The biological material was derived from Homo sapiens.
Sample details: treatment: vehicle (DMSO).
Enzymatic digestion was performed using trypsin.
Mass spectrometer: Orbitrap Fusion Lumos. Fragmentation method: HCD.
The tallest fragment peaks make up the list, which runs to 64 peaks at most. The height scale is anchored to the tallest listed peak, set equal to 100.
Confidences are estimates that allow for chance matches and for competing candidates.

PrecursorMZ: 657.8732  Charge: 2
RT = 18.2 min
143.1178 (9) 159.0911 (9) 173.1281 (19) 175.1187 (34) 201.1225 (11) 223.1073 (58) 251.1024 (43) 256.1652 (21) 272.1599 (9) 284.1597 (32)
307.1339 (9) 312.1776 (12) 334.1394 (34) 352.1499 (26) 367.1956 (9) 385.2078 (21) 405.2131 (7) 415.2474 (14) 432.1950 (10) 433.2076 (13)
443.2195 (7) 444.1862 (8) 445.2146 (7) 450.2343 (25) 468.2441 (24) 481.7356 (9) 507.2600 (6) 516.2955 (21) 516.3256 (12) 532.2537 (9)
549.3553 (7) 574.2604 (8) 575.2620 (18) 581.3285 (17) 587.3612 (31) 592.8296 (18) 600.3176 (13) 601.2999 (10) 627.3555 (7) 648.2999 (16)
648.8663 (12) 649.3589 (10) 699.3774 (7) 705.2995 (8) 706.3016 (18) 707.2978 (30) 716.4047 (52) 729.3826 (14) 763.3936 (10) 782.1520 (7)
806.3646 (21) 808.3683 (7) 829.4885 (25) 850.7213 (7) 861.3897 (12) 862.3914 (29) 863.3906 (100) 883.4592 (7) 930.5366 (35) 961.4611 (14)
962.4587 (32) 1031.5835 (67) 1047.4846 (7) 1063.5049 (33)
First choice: [Acetyl]-AGITTIEAVK[GG]R (99%)
Formula: C56H99N17O19; Calculated monoisotopic mass: 1313.7303 Da; Error: +1.2 ppm; Matched intensity: 38%; Cleavages seen: 7 of 10; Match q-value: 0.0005; Measured neutral mass: 1313.732 Da; Order taken from the database: A1-I3, V9-K10
What each peak is: 175.1187 = y1, 256.1652 = a3, 272.1599 = int. GIT, 284.1597 = b3, 367.1956 = b4-H2O, 385.2078 = b4, 415.2474 = y6^2+, 468.2441 = b5-H2O, 516.2955 = y8^2+, 516.3256 = y3, 581.3285 = b6-H2O, 587.3612 = y4, 592.8296 = y10-NH3^2+, 648.8663 = precursor-H2O^2+, 649.3589 = precursor-NH3^2+, 699.3774 = y5-NH3, 716.4047 = y5, 829.4885 = y6, 930.5366 = y7, 1031.5835 = y8
Probably mixed in: SYTVGVMMMHR [z=2] - 251.1024 = b2, 312.1776 = y2, 352.1499 = b3, 443.2195 = y3, 574.2604 = y4, 705.2995 = y5, 861.3897 = y7